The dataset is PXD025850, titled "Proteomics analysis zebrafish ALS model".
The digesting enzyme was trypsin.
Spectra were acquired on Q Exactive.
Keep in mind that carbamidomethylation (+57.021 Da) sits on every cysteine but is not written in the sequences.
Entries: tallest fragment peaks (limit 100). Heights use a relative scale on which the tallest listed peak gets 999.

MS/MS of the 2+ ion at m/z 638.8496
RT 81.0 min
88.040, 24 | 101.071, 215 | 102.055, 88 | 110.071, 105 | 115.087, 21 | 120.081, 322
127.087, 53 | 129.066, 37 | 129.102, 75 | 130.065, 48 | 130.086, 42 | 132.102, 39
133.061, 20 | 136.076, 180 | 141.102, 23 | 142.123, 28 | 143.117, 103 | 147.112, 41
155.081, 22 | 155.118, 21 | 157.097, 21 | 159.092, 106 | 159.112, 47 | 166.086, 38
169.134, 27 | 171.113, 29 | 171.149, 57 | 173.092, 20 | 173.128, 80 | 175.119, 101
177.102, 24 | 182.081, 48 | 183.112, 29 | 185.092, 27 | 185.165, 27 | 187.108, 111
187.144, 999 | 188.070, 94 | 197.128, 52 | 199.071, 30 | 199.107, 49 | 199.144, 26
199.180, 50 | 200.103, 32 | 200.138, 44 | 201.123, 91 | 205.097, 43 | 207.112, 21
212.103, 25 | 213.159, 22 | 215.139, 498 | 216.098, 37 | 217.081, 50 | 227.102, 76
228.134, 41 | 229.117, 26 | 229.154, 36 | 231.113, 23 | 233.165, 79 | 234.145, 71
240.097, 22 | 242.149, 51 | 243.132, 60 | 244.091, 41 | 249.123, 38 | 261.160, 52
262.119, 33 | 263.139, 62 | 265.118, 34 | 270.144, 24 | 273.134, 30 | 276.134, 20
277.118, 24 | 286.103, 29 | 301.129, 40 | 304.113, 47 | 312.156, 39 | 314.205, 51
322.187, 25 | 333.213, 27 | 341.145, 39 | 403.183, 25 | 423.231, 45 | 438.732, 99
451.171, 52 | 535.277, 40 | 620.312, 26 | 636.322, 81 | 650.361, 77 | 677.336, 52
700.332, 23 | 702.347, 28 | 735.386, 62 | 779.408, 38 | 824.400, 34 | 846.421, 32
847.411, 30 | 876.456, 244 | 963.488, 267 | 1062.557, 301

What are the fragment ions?
immonium E 102.055; immonium F 120.081; int. SP-28 157.097; int. VS-28 159.112; y1 175.119; int. SP 185.092; int. IV-28 185.165; int. VS 187.108; a2 187.144; b2-18 197.128; int. PE-28 199.107; int. NI-28 200.138; int. IV 213.159; b2 215.139; int. EN-28 216.098; int. PE 227.102; int. NI 228.134; int. TF-18 231.113; int. EN 244.091; int. TF 249.123; b3 314.205; y2 322.187; int. PEN 341.145; y3 423.231; y7^2+ 438.732; y5 650.361; int. PENITF 702.347; y6 779.408; y7 876.456; y8 963.488; y9 1062.557

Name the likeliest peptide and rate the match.
TIVSPENITFR [99%]

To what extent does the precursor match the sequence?
The expected m/z is 638.8484, making the error +1.8 ppm.